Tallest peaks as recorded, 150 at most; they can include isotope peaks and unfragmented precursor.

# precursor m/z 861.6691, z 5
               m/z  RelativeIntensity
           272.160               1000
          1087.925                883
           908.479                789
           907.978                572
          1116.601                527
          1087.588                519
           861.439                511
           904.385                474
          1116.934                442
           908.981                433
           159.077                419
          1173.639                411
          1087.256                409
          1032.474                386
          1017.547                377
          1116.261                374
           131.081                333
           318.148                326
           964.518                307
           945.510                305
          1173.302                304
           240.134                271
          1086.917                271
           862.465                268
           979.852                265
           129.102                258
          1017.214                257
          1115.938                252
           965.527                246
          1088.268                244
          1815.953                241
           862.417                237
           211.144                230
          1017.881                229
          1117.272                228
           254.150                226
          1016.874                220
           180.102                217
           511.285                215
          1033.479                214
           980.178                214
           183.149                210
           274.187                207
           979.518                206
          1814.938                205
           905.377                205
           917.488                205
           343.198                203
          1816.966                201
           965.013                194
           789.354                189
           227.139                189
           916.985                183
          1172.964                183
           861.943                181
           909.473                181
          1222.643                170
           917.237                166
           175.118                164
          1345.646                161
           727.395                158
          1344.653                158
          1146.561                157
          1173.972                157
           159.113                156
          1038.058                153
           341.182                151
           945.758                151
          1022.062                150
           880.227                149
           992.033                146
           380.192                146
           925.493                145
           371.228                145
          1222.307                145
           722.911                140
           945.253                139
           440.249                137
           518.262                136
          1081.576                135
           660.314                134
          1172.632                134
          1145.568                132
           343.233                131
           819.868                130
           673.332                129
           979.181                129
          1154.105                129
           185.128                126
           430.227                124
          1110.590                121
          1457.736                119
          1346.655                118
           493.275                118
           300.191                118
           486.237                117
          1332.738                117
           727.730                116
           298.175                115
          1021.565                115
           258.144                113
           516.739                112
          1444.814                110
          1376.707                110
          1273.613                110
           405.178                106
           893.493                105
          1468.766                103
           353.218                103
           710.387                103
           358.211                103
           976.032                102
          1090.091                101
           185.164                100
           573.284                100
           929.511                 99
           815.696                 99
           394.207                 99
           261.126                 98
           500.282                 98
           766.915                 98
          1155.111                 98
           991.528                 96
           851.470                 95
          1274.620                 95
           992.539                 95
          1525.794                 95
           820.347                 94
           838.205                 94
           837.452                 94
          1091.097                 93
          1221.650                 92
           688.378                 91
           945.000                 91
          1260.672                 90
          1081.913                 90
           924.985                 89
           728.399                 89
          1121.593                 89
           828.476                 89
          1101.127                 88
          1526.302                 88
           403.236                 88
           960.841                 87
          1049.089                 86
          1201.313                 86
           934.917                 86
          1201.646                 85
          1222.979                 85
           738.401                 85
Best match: SALASVIM(ox)GLSPILGKDNTIEHLLPLFLAQLKDEC(cam)PEVR
Match probability: 99%
Modified residues: oxidation on M8 and carbamidomethylation on C35; Elemental formula: C192H319N49O58S2; Error: +3.0 ppm; Intensity explained: 57%; Protein match: Serine/threonine-protein phosphatase 2A 65 kDa regulatory subunit A alpha isoform (PPP2R1A, P30153); Organism: Homo sapiens; Observed mass: 4303.309 Da; Residues the ladder does not order: S1-A2, V6-I7, G9-L10, P12-I13, G15-I20, E21-L23, P25-F27
Fragment assignments: a2 131.081, b2 159.077, y1 175.118, internal PI-CO 183.149, internal AL 185.128, internal PI 211.144, internal ASV-H2O 240.134, b3-H2O 254.150, internal ASV 258.144, internal IM(ox) 261.126, b3 272.160, y2 274.187, internal LSP 298.175, internal SVI 300.191, internal IM(ox)G 318.148, b4 343.198, internal PLF 358.211, internal LASV 371.228, internal IEH 380.192, y3 403.236, internal M(ox)GLS 405.178, b5 430.227, internal IEHL 493.275, y4 500.282, b6-H2O 511.285, y8 2+ 516.739, y9 2+ 573.284, y5 660.314, y6 789.354, y7 904.385, y15 2+ 907.978, y15 2+ 13C 908.479, y15 2+ 13C2 908.981, y16 2+ 964.518, y16 2+ 13C 965.013, y25 3+ 979.181, y25 3+ 13C 979.518, y25 3+ 13C2 979.852, y25 3+ 13C3 980.178, y26 3+ 1016.874, y26 3+ 13C 1017.214, y26 3+ 13C2 1017.547, y26 3+ 13C3 1017.881, y8 1032.474, y8 13C 1033.479, y28 3+ 1086.917, y28 3+ 13C 1087.256, y28 3+ 13C2 1087.588, y28 3+ 13C3 1087.925, y29 3+ 1115.938, y9 1145.568, y9 13C 1146.561, y19 2+ 1154.105, y31 3+ 1172.632, y31 3+ 13C 1172.964, y31 3+ 13C2 1173.302, y31 3+ 13C3 1173.639, y32 3+ 1221.650, y10 1273.613, y10 13C 1274.620, y11 1344.653, y11 13C 1345.646, y11 13C2 1346.655, y12 1457.736, y15 1814.938, y15 13C 1815.953, y15 13C2 1816.966

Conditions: The specimen is from Homo sapiens. The peptides result from digestion with trypsin. Ion dissociation was performed by HCD.